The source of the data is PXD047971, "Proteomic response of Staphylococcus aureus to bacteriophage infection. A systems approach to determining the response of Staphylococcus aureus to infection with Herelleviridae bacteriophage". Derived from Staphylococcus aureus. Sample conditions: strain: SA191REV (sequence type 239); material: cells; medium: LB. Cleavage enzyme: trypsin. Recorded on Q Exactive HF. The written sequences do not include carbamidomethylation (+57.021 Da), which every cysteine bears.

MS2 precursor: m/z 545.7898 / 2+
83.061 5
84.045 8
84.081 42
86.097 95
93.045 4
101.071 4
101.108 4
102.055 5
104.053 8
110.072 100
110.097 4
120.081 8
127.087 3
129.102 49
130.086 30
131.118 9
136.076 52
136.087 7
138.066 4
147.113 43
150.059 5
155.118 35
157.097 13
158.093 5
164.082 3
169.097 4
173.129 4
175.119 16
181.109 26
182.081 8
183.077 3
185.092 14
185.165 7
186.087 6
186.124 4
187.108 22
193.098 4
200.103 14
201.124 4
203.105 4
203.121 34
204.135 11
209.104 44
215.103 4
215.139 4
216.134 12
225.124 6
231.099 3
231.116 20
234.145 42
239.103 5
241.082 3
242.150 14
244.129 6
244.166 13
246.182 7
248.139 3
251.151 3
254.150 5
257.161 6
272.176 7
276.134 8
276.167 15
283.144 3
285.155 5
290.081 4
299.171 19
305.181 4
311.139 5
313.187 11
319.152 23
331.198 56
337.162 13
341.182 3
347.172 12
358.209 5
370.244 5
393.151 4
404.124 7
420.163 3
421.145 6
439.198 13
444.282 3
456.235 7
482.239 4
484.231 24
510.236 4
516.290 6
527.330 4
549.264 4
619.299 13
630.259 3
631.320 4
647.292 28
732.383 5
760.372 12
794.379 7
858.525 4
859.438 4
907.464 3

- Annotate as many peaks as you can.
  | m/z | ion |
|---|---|
| 147.113 | y1 |
| 234.145 | y2 |
| 331.198 | y3 |
| 444.282 | y4 |
| 209.104 | b2 |
| 337.162 | b3 |
| 484.231 | b4 |
| 647.292 | b5 |
| 760.372 | b6 |
| 129.102 | y1-H2O |
| 130.086 | y1-NH3 |
| 216.134 | y2-H2O |
| 313.187 | y3-H2O |
| 319.152 | b3-H2O |
| 181.109 | a2 |
| 456.235 | a4 |
| 619.299 | a5 |
| 732.383 | a6 |
| 157.097 | PS-CO internal |
| 185.092 | PS internal |
| 200.103 | AQ internal |
| 248.139 | QF-CO internal |
| 276.134 | QF internal |
| 283.144 | FY-CO internal |
| 311.139 | FY internal |
| 347.172 | AQF internal |
| 439.198 | QFY internal |
| 510.236 | AQFY internal |
| 84.045 | Q-NH3 immonium |
| 84.081 | K-NH3 immonium |
| 86.097 | L/I immonium |
| 101.071 | Q immonium |
| 101.108 | K immonium |
| 110.072 | H immonium |
| 120.081 | F immonium |
| 136.076 | Y immonium |

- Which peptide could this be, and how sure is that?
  {"HAQFYIPSK": "99%"}

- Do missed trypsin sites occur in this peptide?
  The peptide contains none.

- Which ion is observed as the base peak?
  The ion H immonium accounts for m/z 110.072: the immonium ion of histidine.